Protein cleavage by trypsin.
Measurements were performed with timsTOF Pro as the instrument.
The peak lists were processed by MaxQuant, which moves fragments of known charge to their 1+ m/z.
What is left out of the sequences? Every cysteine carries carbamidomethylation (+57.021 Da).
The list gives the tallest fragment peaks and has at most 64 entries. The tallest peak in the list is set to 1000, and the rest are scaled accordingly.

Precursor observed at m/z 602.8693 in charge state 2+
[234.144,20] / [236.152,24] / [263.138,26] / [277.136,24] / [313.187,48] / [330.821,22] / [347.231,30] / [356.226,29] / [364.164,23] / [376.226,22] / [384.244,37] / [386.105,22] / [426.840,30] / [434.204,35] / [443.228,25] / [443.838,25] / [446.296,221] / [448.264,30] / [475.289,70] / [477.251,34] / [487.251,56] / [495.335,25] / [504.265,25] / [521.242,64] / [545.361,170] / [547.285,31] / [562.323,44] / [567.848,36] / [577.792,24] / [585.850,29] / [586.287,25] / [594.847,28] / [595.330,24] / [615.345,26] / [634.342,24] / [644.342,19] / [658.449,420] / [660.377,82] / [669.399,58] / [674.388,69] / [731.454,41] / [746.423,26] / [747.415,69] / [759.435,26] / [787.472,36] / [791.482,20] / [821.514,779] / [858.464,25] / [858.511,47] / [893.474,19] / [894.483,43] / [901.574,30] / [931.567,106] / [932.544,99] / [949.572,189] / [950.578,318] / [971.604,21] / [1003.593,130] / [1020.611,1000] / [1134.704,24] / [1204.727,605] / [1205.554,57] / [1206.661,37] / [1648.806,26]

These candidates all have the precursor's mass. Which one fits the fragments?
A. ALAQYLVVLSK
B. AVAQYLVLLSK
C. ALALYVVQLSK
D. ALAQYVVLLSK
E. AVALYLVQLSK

A, i.e. ALAQYLVVLSK. Looking at matched b and y ions, we get 14 for A, 4 for B, 7 for C, 10 for D and 5 for E.

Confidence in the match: very strong
What each peak is:
* 234.144 = y2
* 347.231 = y3
* 446.296 = y4
* 545.361 = y5
* 658.449 = y6
* 821.514 = y7
* 949.572 = y8
* 475.289 = y8++
* 1020.611 = y9
* 547.285 = b5
* 660.377 = b6
* 759.435 = b7
* 858.511 = b8
* 971.604 = b9
* 931.567 = y8-H2O
* 932.544 = y8-NH3
* 1003.593 = y9-NH3
* 1204.727 = precursor
* 313.187 = internal-LAQ
* 376.226 = internal-YLV